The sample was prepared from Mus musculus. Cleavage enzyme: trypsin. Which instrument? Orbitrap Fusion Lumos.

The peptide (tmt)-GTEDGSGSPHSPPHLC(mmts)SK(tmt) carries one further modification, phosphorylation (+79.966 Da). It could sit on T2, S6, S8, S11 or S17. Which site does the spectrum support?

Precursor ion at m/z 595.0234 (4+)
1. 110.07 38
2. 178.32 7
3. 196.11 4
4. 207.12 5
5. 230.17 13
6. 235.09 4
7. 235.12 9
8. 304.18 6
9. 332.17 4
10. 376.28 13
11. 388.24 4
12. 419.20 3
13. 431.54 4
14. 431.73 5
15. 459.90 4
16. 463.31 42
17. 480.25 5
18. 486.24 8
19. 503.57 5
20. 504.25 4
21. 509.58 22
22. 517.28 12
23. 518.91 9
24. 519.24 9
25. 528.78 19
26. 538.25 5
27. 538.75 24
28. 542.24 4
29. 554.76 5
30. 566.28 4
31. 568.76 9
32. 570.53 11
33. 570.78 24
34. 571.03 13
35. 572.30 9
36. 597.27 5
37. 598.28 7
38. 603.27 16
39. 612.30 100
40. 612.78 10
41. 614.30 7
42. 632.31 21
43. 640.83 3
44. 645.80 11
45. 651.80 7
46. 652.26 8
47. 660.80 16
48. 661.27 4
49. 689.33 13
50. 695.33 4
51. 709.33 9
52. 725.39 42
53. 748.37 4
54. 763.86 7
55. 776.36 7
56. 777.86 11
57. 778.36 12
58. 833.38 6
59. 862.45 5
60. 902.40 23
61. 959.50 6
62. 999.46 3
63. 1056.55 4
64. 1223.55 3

Putting the modification on S8 matches b6 at 776.36 and b7 at 833.38; putting it on S6 does not. Modification at S8 explains y10+++ at 459.90, y8++ at 572.30 and y9++ at 640.83; modification at S11 does not. Placement on S8 fits b3 at 517.28, b5 at 689.33 and b6 at 776.36; placement on T2 does not. The peptide is (tmt)-GTEDGSGS(ph)PHSPPHLC(mmts)SK(tmt); the site is S8.

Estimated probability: 99%
Assigned peaks: 110.07 -> imm H; 207.12 -> int PH-CO; 230.17 -> tag ion; 235.12 -> int PH; 332.17 -> int PPH; 376.28 -> y1; 388.24 -> b2; 419.20 -> int PHSP; 431.73 -> y5++; 459.90 -> y10+++; 463.31 -> y2; 480.25 -> y6++; 517.28 -> b3; 528.78 -> y7++; 568.76 -> b10-H3PO4++; 570.53 -> parent-H3PO4++++; 570.78 -> parent-H3PO4++++ isotope; 571.03 -> parent-H3PO4++++ 2nd isotope; 572.30 -> y8++; 612.30 -> y3; 614.30 -> b4-H2O; 632.31 -> b4; 640.83 -> y9++; 652.26 -> b11-H2O++; 660.80 -> b12-H3PO4++; 661.27 -> b11++; 689.33 -> b5; 709.33 -> b13-H3PO4++; 725.39 -> y4; 748.37 -> a6; 776.36 -> b6; 777.86 -> b14-H3PO4++; 778.36 -> b14-H3PO4++ isotope; 833.38 -> b7; 862.45 -> y5; 902.40 -> b8-H3PO4; 959.50 -> y6; 999.46 -> b9-H3PO4; 1056.55 -> y7; 1223.55 -> b11-H3PO4